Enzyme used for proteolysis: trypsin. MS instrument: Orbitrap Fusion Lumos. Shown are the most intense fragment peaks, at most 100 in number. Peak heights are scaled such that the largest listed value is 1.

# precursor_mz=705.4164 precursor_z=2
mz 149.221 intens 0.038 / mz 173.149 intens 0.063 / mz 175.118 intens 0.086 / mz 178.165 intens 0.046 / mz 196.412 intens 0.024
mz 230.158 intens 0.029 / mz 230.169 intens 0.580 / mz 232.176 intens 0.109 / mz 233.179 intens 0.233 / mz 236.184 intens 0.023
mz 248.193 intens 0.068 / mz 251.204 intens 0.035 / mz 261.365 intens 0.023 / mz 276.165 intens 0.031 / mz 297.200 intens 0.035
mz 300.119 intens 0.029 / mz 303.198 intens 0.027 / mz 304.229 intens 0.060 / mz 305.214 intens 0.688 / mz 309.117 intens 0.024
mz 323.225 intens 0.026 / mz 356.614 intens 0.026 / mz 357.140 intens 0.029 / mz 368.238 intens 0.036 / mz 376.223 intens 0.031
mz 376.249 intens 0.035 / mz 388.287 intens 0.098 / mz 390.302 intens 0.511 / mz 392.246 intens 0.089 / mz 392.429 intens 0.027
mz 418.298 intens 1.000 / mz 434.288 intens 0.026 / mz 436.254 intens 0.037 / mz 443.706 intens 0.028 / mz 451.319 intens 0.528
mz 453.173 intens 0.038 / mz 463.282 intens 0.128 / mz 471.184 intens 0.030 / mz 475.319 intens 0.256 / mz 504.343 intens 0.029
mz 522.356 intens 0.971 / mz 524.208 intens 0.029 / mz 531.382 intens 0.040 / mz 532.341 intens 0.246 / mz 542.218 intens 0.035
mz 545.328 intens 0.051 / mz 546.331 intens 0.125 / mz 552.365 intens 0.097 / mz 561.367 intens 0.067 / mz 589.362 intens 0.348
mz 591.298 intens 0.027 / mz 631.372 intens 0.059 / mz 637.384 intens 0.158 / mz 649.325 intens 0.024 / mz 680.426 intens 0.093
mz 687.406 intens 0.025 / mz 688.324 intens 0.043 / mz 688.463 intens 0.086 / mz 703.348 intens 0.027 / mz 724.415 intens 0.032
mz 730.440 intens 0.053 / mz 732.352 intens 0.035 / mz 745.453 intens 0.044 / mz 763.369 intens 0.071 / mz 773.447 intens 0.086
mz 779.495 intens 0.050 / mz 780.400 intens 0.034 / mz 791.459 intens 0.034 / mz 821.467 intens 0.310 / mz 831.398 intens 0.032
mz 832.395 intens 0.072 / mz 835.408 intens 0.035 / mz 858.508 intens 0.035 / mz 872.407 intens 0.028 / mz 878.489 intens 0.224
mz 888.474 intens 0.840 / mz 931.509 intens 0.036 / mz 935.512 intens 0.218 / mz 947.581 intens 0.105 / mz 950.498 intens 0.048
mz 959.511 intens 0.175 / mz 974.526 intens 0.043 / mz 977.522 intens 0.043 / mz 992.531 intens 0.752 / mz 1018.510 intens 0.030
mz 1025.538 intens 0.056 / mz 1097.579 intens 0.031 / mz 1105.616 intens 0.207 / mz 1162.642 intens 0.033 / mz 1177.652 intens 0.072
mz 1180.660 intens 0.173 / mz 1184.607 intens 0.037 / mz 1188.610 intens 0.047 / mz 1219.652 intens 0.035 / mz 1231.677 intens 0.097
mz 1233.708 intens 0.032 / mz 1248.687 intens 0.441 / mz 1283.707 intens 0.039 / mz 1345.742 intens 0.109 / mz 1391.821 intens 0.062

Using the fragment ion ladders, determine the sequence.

With a charge of 2+, the precursor at m/z 705.4164 amounts to 1408.818 Da as a neutral molecule.

y ladder from the C-terminus, baseline water + proton = 19.018:
y1 451.319: +432.301 = K(+304.21)
y2 522.356: +71.037 = A
y3 637.384: +115.028 = D
y4 724.415: +87.031 = S
y5 821.467: +97.052 = P
y6 878.489: +57.022 = G
y7 935.512: +57.023 = G
y8 992.531: +57.019 = G
From the end of the y ladder to the whole peptide (MH+): 417.29 = L/I with the terminal +304.21

The b ions, taken from the N-terminus, build up from a proton (1.007):
b1 418.298: +417.291 = L/I with the terminal +304.21
b2 475.319: +57.021 = G
b3 532.341: +57.022 = G
b4 589.362: +57.021 = G
b6 773.447: +184.085 = a gap that could be P + S
b7 888.474: +115.027 = D
b8 959.511: +71.037 = A
From the final b ion to the full peptide (MH+, water subtracted): 432.30 = K(+304.21)

Result: (+304.21)-LGGGPSDAK(+304.21), 1408.817 Da (calculated). Caveat: nothing in these steps tells L from I.

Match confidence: very high
Explained peaks: int PSD (300.119) | tag ion (305.214) | int GPSD (357.140) | a1 (390.302) | b1 (418.298) | y1-NH3 (434.288) | y1 (451.319) | b2 (475.319) | a3 (504.343) | y2 (522.356) | b3 (532.341) | a4 (561.367) | b4 (589.362) | y3 (637.384) | y4 (724.415) | a6 (745.453) | b6 (773.447) | y5 (821.467) | y6 (878.489) | b7 (888.474) | a8 (931.509) | y7 (935.512) | b8 (959.511) | y8-H2O (974.526) | y8 (992.531)